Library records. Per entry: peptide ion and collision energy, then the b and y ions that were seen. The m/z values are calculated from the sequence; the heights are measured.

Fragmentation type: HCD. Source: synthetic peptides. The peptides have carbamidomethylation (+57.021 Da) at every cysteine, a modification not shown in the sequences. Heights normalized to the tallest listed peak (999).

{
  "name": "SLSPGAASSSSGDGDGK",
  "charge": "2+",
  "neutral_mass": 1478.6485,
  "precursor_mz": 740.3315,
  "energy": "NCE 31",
  "peaks": {"1279.540": [53, "y15"],"1192.508": [313, "y14"],"1095.455": [187, "y13"],"1038.433": [111, "y12"],"967.396": [299, "y11"],"932.432": [8, "b11"],"896.359": [359, "y10"],"845.400": [13, "b10"],"809.327": [138, "y9"],"758.368": [3, "b9"],"640.273": [286, "y15²⁺"],"635.263": [124, "y7"],"596.757": [999, "y14²⁺"],"548.231": [99, "y6"],"513.267": [89, "b6"],"491.210": [69, "y5"],"448.683": [9, "y10²⁺"],"442.230": [26, "b5"],"376.183": [90, "y4"],"319.161": [49, "y3"],"288.155": [237, "b3"],"204.134": [173, "y2"],"201.123": [489, "b2"],"147.113": [161, "y1"]}
}

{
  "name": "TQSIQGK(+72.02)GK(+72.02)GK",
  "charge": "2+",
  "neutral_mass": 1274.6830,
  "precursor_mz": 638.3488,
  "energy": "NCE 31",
  "peaks": {"1046.584": [594, "y9"],"959.552": [141, "y8"],"872.447": [56, "b8"],"846.468": [265, "y7"],"718.409": [451, "y6"],"661.388": [124, "y5"],"565.296": [90, "b10²⁺"],"558.288": [102, "b5"],"480.280": [199, "y8²⁺"],"461.272": [321, "y4"],"430.230": [147, "b4"],"423.738": [68, "y7²⁺"],"404.250": [130, "y3"],"317.146": [436, "b3"],"230.114": [934, "b2"],"204.134": [213, "y2"],"147.113": [999, "y1"]}
}

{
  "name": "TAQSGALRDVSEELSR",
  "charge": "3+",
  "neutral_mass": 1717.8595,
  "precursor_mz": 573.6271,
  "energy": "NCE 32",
  "peaks": {"1086.554": [7, "b11"],"934.448": [43, "y8"],"900.453": [6, "b9"],"819.421": [17, "y7"],"809.413": [156, "y15²⁺"],"773.895": [788, "y14²⁺"],"729.365": [10, "b14²⁺"],"720.352": [86, "y6"],"709.865": [999, "y13²⁺"],"666.349": [387, "y12²⁺"],"637.839": [51, "y11²⁺"],"633.320": [31, "y5"],"602.320": [45, "y10²⁺"],"545.778": [35, "y9²⁺"],"504.278": [139, "y4"],"450.730": [33, "b9²⁺"],"410.214": [10, "y7²⁺"],"388.183": [38, "b4"],"375.235": [109, "y3"],"360.680": [6, "y6²⁺"],"317.164": [8, "y5²⁺"],"301.151": [59, "b3"],"262.151": [75, "y2"],"175.119": [74, "y1"],"173.092": [392, "b2"]}
}

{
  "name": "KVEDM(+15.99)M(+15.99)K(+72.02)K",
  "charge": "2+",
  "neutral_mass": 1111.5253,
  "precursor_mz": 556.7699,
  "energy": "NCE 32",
  "peaks": {"984.438": [725, "y7"],"966.427": [128, "b7"],"885.369": [999, "y6"],"766.311": [95, "b6"],"756.327": [417, "y5"],"641.300": [359, "y4"],"619.276": [69, "b5"],"494.264": [155, "y3"],"492.722": [26, "y7²⁺"],"483.717": [17, "b7²⁺"],"472.240": [456, "b4"],"443.188": [16, "y6²⁺"],"357.213": [217, "b3"],"347.229": [378, "y2"],"310.141": [26, "b5²⁺"],"228.171": [426, "b2"],"147.113": [492, "y1"]}
}

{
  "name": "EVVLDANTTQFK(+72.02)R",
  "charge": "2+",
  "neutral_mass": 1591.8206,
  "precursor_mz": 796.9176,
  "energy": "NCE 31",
  "peaks": {"1463.785": [30, "y12"],"1364.717": [36, "y11"],"1265.648": [425, "y10"],"1218.600": [4, "b11"],"1152.564": [663, "y9"],"1037.537": [328, "y8"],"966.500": [461, "y7"],"852.457": [232, "y6"],"751.410": [214, "y5"],"627.335": [23, "b6"],"522.303": [291, "y3"],"519.272": [7, "y8²⁺"],"441.271": [24, "b4"],"375.235": [152, "y2"],"328.187": [698, "b3"],"229.118": [999, "b2"],"175.119": [474, "y1"]}
}

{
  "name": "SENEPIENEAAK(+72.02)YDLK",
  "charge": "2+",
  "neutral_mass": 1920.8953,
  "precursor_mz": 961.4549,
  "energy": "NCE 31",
  "peaks": {"1462.742": [705, "y12"],"1384.623": [112, "b12"],"1365.690": [19, "y11"],"1252.606": [691, "y10"],"1123.563": [489, "y9"],"1042.432": [36, "b9"],"1009.520": [166, "y8"],"913.390": [321, "b8"],"880.477": [617, "y7"],"809.440": [263, "y6"],"738.403": [772, "y5"],"731.875": [121, "y12²⁺"],"670.304": [146, "b6"],"562.285": [80, "y9²⁺"],"557.220": [145, "b5"],"538.287": [663, "y4"],"460.167": [999, "b4"],"375.224": [571, "y3"],"331.125": [774, "b3"],"260.197": [758, "y2"],"217.082": [781, "b2"],"147.113": [876, "y1"]}
}

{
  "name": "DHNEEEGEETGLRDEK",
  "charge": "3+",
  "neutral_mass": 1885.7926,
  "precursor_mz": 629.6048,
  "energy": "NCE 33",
  "peaks": {"1391.629": [42, "y12"],"1262.586": [85, "y11"],"1133.543": [169, "y10"],"1076.522": [50, "y9"],"1069.370": [91, "b9"],"947.479": [244, "y8"],"940.328": [219, "b8"],"870.851": [64, "b15²⁺"],"818.437": [449, "y7"],"817.861": [364, "y14²⁺"],"811.285": [203, "b7"],"806.330": [306, "b14²⁺"],"760.839": [109, "y13²⁺"],"754.264": [165, "b6"],"748.816": [110, "b13²⁺"],"717.389": [418, "y6"],"696.318": [87, "y12²⁺"],"660.367": [74, "y5"],"631.797": [65, "y11²⁺"],"625.221": [225, "b5"],"585.713": [13, "b10²⁺"],"567.275": [120, "y10²⁺"],"547.283": [67, "y4"],"538.765": [9, "y9²⁺"],"535.189": [14, "b9²⁺"],"496.179": [172, "b4"],"474.243": [116, "y8²⁺"],"470.668": [11, "b8²⁺"],"409.722": [150, "y7²⁺"],"406.146": [10, "b7²⁺"],"391.182": [31, "y3"],"377.636": [24, "b6²⁺"],"367.136": [176, "b3"],"359.198": [28, "y6²⁺"],"330.687": [11, "y5²⁺"],"313.114": [12, "b5²⁺"],"276.155": [421, "y2"],"253.093": [999, "b2"],"147.113": [180, "y1"]}
}

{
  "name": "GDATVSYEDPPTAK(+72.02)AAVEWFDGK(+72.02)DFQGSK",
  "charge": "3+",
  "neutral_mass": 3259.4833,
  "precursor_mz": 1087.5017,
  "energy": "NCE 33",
  "peaks": {"1685.781": [109, "y14"],"1614.743": [130, "y13"],"1515.675": [531, "y12"],"1386.632": [572, "y11"],"1304.564": [191, "b13"],"1200.553": [883, "y10"],"1162.066": [216, "y20²⁺"],"1053.485": [999, "y9"],"938.458": [975, "y8"],"938.374": [90, "b9"],"881.436": [134, "y7"],"694.304": [105, "b7"],"681.320": [674, "y6"],"566.293": [601, "y5"],"444.209": [212, "b5"],"419.225": [360, "y4"],"345.140": [251, "b4"],"291.166": [642, "y3"],"244.093": [203, "b3"],"234.145": [151, "y2"],"173.056": [58, "b2"],"147.113": [243, "y1"]}
}

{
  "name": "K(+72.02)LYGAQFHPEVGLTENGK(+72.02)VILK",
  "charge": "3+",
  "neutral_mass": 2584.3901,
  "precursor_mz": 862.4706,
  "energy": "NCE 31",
  "peaks": {"1568.889": [302, "y14"],"1471.837": [28, "y13"],"1399.700": [25, "b12"],"1243.726": [188, "y11"],"1193.144": [99, "y21²⁺"],"1186.704": [46, "y10"],"1136.602": [950, "y20²⁺"],"1114.568": [102, "b9"],"1073.620": [148, "y9"],"1055.071": [467, "y19²⁺"],"1026.560": [73, "y18²⁺"],"1017.515": [136, "b8"],"991.041": [28, "y17²⁺"],"972.572": [86, "y8"],"928.963": [147, "b16²⁺"],"927.012": [15, "y16²⁺"],"880.456": [52, "b7"],"871.941": [61, "b15²⁺"],"853.478": [206, "y15²⁺"],"843.530": [63, "y7"],"784.948": [82, "y14²⁺"],"733.388": [130, "b6"],"729.487": [195, "y6"],"672.465": [20, "y5"],"671.843": [38, "b11²⁺"],"605.329": [34, "b5"],"534.292": [47, "b4"],"509.261": [134, "b8²⁺"],"477.271": [382, "b3"],"472.349": [110, "y4"],"373.281": [262, "y3"],"367.198": [57, "b6²⁺"],"314.207": [999, "b2"],"303.168": [17, "b5²⁺"],"260.197": [350, "y2"],"187.144": [58, "y3²⁺"],"147.113": [398, "y1"]}
}

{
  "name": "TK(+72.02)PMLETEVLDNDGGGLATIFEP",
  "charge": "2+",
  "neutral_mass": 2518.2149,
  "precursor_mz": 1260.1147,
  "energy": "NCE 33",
  "peaks": {"1101.550": [279, "b9"],"1002.481": [112, "b8"],"772.391": [281, "b6"],"643.348": [199, "b5"],"530.264": [85, "b4"],"399.224": [158, "b3"],"302.171": [999, "b2"],"116.071": [477, "y1"]}
}

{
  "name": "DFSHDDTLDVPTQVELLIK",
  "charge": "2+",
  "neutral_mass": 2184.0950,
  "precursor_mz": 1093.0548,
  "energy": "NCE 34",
  "peaks": {"1145.475": [999, "b10"],"1046.406": [627, "b9"],"1040.635": [340, "y9"],"818.295": [261, "b7"],"717.247": [133, "b6"],"602.221": [209, "b5"],"487.194": [198, "b4"],"486.365": [135, "y4"],"373.281": [142, "y3"],"260.197": [198, "y2"],"147.113": [298, "y1"]}
}

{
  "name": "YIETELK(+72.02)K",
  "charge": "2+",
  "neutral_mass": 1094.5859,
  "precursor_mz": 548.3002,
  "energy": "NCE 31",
  "peaks": {"932.530": [232, "y7"],"819.446": [999, "y6"],"749.372": [4, "b6"],"690.403": [450, "y5"],"636.288": [27, "b5"],"589.356": [127, "y4"],"507.245": [4, "b4"],"466.769": [16, "y7²⁺"],"460.313": [213, "y3"],"406.197": [46, "b3"],"347.229": [300, "y2"],"277.155": [310, "b2"],"147.113": [150, "y1"]}
}

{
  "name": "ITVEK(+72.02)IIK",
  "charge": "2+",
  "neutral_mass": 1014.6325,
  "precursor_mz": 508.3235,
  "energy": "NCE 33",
  "peaks": {"902.556": [957, "y7"],"801.508": [999, "y6"],"756.450": [27, "b6"],"702.440": [514, "y5"],"643.366": [135, "b5"],"573.397": [226, "y4"],"443.250": [136, "b4"],"401.258": [29, "y6²⁺"],"373.281": [137, "y3"],"322.187": [25, "b5²⁺"],"314.207": [72, "b3"],"260.197": [202, "y2"],"215.139": [301, "b2"],"147.113": [343, "y1"]}
}